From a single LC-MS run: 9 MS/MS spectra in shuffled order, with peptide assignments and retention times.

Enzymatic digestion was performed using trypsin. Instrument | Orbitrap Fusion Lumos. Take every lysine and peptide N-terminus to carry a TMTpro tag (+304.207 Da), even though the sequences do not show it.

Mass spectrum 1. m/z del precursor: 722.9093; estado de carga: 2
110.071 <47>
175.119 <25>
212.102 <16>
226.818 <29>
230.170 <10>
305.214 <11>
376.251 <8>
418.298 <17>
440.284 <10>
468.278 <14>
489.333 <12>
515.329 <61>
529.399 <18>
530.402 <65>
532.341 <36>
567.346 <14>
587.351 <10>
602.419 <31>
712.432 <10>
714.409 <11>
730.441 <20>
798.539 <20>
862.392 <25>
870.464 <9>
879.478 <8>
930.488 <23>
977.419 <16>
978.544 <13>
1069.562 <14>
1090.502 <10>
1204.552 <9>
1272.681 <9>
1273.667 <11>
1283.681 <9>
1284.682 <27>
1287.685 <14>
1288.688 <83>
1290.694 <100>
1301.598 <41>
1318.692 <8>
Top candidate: YVFTDVQLR - high
Fragment ions:
175.119,y1
305.214,cleaved tag
440.284,a1
468.278,b1
515.329,y4
567.346,b2
714.409,b3
930.488,b5
Another precursor seems to contribute: LNPTHPNIDYVMYMR [z=3] - b2 532.341, b4 730.441, y6 862.392, y7 977.419, y8 1090.502, y9 1204.552, y10 1301.598
RT (min): 73.3

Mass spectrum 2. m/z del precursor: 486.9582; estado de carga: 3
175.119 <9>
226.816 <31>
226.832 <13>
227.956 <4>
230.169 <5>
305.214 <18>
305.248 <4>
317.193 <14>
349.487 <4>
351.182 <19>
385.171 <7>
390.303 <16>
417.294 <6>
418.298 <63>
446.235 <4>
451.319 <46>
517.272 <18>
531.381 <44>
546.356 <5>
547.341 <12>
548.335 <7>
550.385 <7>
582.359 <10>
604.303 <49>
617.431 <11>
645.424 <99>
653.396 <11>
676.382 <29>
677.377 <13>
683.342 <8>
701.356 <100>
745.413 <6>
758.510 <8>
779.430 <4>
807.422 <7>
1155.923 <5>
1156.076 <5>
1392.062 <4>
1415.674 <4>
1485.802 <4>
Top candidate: IINIPSAEAAR - high
Fragment ions:
175.119,y1
305.214,cleaved tag
317.193,y3
351.182,y7 2+
385.171,int(PSAE)
390.303,a1
418.298,b1
446.235,y4
517.272,y5
531.381,b2
604.303,y6
617.431,a3
645.424,b3
683.342,y7-H2O
701.356,y7
758.510,b4
RT (min): 66.4

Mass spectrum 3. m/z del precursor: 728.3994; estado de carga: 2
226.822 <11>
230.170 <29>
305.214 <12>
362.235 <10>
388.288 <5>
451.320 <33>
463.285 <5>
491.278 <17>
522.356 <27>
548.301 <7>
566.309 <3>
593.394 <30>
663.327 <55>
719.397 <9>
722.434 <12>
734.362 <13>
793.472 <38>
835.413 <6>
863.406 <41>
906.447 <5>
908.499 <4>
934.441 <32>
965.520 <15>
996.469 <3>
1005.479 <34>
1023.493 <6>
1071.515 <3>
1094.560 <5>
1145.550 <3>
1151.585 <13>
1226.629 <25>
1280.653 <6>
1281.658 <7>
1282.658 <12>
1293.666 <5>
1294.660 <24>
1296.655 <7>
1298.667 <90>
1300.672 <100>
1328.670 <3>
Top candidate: GEGDAEAAK - high
Fragment ions:
305.214,cleaved tag
362.235,b1
451.320,y1
463.285,a2
491.278,b2
522.356,y2
548.301,b3
593.394,y3
663.327,b4
719.397,parent-H2O 2+
722.434,y4
734.362,b5
793.472,y5
835.413,a6
863.406,b6
906.447,a7
908.499,y6
934.441,b7
965.520,y7
1005.479,b8
1094.560,y8
RT (min): 34.2

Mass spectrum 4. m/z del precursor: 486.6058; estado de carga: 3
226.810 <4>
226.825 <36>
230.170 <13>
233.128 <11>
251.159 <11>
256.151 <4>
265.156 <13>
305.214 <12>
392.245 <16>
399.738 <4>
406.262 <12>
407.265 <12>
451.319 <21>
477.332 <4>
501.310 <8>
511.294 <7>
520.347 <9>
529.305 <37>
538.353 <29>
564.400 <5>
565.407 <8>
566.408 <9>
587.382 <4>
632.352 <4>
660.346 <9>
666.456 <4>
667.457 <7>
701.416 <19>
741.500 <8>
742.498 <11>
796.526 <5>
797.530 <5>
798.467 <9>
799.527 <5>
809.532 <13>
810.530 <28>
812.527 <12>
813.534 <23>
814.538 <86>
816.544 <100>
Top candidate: SHMPYSK - high
Fragment ions:
256.151,b2-H2O 2+
265.156,b2 2+
305.214,cleaved tag
392.245,b1
399.738,y4 2+
451.319,y1
501.310,a2
511.294,b2-H2O
529.305,b2
538.353,y2
632.352,a3
660.346,b3
701.416,y3
798.467,y4
RT (min): 41.0

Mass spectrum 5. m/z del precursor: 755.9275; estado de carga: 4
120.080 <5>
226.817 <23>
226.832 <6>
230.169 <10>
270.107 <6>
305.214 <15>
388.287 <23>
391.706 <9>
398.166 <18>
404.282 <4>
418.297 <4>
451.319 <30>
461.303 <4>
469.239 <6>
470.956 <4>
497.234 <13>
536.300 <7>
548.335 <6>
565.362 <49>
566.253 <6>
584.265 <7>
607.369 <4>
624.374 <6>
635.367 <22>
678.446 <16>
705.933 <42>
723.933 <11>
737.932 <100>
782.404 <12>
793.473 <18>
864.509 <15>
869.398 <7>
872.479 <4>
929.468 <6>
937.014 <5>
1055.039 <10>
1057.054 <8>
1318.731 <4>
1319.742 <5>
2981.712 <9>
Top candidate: GSSVM(+15.99)FLKPGDQVSVADLNK - high
Fragment ions:
120.080,imm(F)
270.107,int(PGD)
305.214,cleaved tag
398.166,int(PGDQ)
451.319,y1
497.234,int(PGDQV)
536.300,b3
548.335,y2-NH3
565.362,y2
584.265,int(PGDQVS)
607.369,a4
635.367,b4
678.446,y3
737.932,b8 2+
782.404,b5
793.473,y4
864.509,y5
872.479,b11 2+
929.468,b6
RT (min): 73.5

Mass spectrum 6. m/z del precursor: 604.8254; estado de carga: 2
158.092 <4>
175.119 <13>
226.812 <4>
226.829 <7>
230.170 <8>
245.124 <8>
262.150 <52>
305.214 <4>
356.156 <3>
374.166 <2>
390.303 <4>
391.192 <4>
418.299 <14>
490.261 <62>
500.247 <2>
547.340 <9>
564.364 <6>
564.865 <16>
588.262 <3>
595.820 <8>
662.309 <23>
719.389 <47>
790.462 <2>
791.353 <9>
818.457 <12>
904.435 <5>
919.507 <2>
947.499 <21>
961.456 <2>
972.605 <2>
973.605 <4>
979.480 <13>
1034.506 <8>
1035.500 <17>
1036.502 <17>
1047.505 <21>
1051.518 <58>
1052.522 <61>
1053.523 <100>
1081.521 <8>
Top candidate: LEGDVESR - high
Fragment ions:
158.092,y1-NH3
175.119,y1
245.124,y2-NH3
262.150,y2
305.214,cleaved tag
374.166,y3-NH3
390.303,a1
391.192,y3
418.299,b1
490.261,y4
547.340,b2
588.262,y5-NH3
595.820,parent-H2O 2+
662.309,y6
719.389,b4
790.462,a5
791.353,y7
818.457,b5
919.507,a6
947.499,b6
RT (min): 41.0

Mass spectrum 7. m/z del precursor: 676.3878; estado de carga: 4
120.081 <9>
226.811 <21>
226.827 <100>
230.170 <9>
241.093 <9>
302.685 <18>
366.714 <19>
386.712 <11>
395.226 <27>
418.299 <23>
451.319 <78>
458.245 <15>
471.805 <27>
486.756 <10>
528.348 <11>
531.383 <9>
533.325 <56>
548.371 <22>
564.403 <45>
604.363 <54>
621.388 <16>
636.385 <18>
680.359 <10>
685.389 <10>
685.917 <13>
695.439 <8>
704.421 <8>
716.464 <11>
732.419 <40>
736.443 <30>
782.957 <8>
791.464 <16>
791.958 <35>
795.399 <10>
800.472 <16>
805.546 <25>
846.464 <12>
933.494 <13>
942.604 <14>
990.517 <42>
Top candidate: IDAQGGSGIQTVTDLHQLLK - high
Fragment ions:
418.299,b1
451.319,y1
471.805,y5 2+
528.348,y6 2+
533.325,b2
564.403,y2
604.363,b3
636.385,y8 2+
685.917,y9 2+
704.421,a4
732.419,b4
736.443,y10 2+
791.464,y11-H2O 2+
791.958,y11-NH3 2+
800.472,y11 2+
805.546,y4
846.464,b6
933.494,b7
942.604,y5
990.517,b8
RT (min): 81.3

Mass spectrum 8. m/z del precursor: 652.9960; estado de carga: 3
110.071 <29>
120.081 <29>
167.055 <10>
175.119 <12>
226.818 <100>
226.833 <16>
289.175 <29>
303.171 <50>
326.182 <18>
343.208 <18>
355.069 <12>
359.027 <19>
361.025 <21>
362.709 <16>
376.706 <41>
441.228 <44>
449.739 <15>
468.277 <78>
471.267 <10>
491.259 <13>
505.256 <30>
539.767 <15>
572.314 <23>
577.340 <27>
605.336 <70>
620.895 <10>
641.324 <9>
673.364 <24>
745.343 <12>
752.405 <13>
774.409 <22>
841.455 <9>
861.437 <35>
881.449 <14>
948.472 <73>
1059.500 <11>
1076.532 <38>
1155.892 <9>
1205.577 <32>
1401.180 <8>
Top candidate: YHFEQSSTTTQPAR - high
Fragment ions:
110.071,imm(H)
120.081,imm(F)
175.119,y1
303.171,b2 2+
326.182,y3-NH3
343.208,y3
376.706,b3 2+
441.228,b4 2+
468.277,b1
471.267,y4
505.256,b5 2+
539.767,b6-H2O 2+
572.314,y5
577.340,a2
605.336,b2
673.364,y6
752.405,b3
774.409,y7
861.437,y8
881.449,b4
948.472,y9
1059.500,y10-NH3
1076.532,y10
1205.577,y11
RT (min): 39.2

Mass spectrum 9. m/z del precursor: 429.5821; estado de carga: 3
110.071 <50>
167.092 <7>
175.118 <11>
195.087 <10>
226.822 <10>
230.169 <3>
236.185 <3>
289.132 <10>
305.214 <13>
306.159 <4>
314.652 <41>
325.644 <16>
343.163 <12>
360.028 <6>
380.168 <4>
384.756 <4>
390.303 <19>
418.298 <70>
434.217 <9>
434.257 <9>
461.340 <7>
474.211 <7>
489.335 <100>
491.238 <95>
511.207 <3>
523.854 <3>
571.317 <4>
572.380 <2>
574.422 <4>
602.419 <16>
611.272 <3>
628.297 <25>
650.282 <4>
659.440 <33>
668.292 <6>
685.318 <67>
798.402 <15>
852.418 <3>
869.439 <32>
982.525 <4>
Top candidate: IAIGHGQMR - high
Fragment ions:
110.071,imm(H)
167.092,int(GH-CO)
175.118,y1
195.087,int(GH)
289.132,y2-NH3
305.214,cleaved tag
306.159,y2
314.652,y5 2+
343.163,y6 2+
380.168,int(GHGQ)
390.303,a1
418.298,b1
434.217,y3
461.340,a2
474.211,y4-NH3
489.335,b2
491.238,y4
574.422,a3
602.419,b3
611.272,y5-NH3
628.297,y5
659.440,b4
668.292,y6-NH3
685.318,y6
798.402,y7
852.418,y8-NH3
869.439,y8
RT (min): 43.0